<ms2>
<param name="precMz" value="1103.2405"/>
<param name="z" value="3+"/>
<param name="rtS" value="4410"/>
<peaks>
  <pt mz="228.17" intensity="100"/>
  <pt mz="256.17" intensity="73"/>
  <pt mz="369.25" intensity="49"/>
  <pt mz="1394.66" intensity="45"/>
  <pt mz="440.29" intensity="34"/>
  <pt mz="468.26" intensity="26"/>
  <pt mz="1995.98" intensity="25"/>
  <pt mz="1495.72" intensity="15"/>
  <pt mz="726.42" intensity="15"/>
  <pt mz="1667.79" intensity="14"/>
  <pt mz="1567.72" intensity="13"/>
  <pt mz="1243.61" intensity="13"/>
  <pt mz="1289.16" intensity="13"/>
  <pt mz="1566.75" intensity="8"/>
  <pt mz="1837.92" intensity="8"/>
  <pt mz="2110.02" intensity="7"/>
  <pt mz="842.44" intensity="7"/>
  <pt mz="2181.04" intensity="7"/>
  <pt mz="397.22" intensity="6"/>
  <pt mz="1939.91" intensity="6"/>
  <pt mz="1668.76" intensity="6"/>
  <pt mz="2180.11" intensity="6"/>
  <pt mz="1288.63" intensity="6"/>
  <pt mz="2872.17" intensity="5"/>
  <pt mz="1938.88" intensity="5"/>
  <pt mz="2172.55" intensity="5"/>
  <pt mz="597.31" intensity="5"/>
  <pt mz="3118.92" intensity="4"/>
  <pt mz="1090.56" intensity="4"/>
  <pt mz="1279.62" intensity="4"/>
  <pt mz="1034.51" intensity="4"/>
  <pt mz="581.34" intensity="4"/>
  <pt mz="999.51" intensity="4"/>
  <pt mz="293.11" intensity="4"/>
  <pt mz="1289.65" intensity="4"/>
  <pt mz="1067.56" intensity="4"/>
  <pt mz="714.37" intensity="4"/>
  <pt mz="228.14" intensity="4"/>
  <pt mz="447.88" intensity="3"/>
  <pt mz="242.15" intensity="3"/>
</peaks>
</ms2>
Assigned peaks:
228.17 a2
242.15 AIG internal
256.17 b2
293.11 YE internal
369.25 b3
397.22 PIW internal
440.29 b4
468.26 PIWA internal
714.37 b6-H2O
1090.56 y21++
1279.62 y11-H2O
1394.66 y12
1495.72 y13
1566.75 y14
1667.79 y15
1837.92 y17
1995.98 y19
2180.11 y21
Best hit: (+57.02)-VVIAYEPIWAIGTGLTATPEQAQDTHEAIR
Estimated probability: 0.40
Observed mass: 3306.700 Da

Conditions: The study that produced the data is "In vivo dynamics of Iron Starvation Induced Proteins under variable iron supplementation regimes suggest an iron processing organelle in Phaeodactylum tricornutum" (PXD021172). Organism: Phaeodactylum tricornutum. Recorded for this sample: material: cells. Enzyme: trypsin. The mass spectrometer was Q Exactive Plus.